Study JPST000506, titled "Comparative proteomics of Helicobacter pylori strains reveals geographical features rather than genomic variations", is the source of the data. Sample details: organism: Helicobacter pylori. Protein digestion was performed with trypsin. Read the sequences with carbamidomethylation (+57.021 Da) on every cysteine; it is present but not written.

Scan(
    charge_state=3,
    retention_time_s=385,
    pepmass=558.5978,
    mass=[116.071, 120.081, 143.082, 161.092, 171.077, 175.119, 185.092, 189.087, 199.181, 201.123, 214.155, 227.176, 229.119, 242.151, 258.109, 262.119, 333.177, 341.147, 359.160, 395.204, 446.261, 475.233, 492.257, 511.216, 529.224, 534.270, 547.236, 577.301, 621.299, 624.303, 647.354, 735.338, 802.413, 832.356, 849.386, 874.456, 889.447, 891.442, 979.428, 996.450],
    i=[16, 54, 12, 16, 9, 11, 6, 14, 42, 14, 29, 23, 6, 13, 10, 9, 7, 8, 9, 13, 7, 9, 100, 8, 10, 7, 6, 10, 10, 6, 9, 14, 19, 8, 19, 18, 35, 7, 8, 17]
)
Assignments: 120.081 = immonium F; 161.092 = a2; 171.077 = b2-H2O; 175.119 = y1; 189.087 = b2; 258.109 = b3-H2O; 262.119 = int FN; 341.147 = int NEP; 395.204 = y3; 475.233 = y4-NH3; 492.257 = y4; 547.236 = b6-H2O; 621.299 = y5; 735.338 = y6; 832.356 = y7-NH3; 849.386 = y7; 979.428 = y8-NH3; 996.450 = y8
Candidate: STSSTTIFNNEPGYR (confidence 99%)
Modifications: none; Monoisotopic mass: 1672.7693 Da; Error: +1.4 ppm; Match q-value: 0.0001; Stretches of unproven order: S1-T2, S3-I7, G13-Y14
Further peaks fit a co-eluting peptide: ILSPQMIGEK, charge 2, m/z 558.31; its peaks: 227.176 = b2; 333.177 = y3; 446.261 = y4; 577.301 = y5; 802.413 = y7; 889.447 = y8